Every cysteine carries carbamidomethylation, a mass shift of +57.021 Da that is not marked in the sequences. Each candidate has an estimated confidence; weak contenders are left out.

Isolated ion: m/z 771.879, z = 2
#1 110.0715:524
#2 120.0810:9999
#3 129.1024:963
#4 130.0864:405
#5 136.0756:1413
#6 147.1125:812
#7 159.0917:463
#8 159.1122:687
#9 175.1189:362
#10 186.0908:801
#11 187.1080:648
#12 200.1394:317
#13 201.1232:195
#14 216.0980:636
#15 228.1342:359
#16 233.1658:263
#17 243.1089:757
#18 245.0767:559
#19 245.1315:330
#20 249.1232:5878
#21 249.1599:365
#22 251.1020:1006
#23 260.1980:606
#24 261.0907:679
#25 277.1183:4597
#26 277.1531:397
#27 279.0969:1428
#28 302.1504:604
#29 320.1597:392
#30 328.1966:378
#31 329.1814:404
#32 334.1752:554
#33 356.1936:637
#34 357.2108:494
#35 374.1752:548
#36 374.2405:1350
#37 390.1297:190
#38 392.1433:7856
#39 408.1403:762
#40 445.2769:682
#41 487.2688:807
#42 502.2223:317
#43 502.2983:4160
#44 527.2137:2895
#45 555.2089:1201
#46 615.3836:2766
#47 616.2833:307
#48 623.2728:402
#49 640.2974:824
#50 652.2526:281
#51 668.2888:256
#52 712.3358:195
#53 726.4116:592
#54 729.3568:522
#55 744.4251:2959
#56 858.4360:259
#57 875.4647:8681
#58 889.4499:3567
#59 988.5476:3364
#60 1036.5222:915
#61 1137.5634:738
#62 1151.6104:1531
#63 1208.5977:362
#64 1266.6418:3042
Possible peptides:
* FEDYIMEIGANIK, 99%
Mods: none
Formula: C70H107N15O22S
Backbone bonds with an ion: 11 of 12
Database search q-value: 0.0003
Source protein: Barrier-to-autointegration factor 1 (NEMVEDRAFT_v1g195148, A7T0B6)
Residues: 58-70
Identified fragments:
120.0810 → immonium F
129.1024 → y1-H2O
130.0864 → y1-NH3
136.0756 → immonium Y
147.1125 → y1
200.1394 → internal-NI-CO
228.1342 → internal-NI
243.1089 → internal-GAN
245.0767 → internal-ED
245.1315 → internal-IM
249.1232 → a2
249.1599 → internal-YI-CO
251.1020 → internal-DY-CO
260.1980 → y2
261.0907 → internal-ME
277.1183 → b2
277.1531 → internal-YI
279.0969 → internal-DY
356.1936 → internal-IGAN
357.2108 → y3-NH3
374.1752 → internal-IME
374.2405 → y3
390.1297 → internal-EDY-H2O
392.1433 → b3
408.1403 → internal-EDY
445.2769 → y4
502.2983 → y5
527.2137 → a4
555.2089 → b4
615.3836 → y6
640.2974 → a5
668.2888 → b5
726.4116 → y7-H2O
744.4251 → y7
858.4360 → y8-NH3
875.4647 → y8
988.5476 → y9
1151.6104 → y10
1266.6418 → y11

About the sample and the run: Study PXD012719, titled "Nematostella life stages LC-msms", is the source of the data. The sample was sourced from Nematostella vectensis. Digestion of the proteins employed trypsin. The experiment used Q Exactive as its mass spectrometer. Fragments with a clear isotope pattern were recalculated as singly charged ions.